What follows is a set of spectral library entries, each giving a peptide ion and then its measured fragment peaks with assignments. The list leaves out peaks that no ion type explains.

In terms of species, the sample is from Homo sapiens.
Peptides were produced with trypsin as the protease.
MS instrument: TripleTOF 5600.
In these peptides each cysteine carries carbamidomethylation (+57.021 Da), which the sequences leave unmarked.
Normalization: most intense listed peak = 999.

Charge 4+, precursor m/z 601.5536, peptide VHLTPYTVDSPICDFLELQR
658.39 | 999 <y5>; 1080.52 | 943 <y8>;
920.49 | 757 <y7>; 545.31 | 594 <y4>;
120.08 | 570 <imm F>; 812.42 | 454 <b7>;
86.10 | 431 <imm L/I>; 805.47 | 402 <y6>;
237.13 | 378 <b2>; 645.83 | 374 <y10²⁺>;
794.41 | 352 <b7-H2O>; 1095.54 | 293 <b10-H2O>;
303.17 | 269 <y2>; 1113.56 | 267 <b10>;
548.33 | 261 <b5>
P(correct): 99%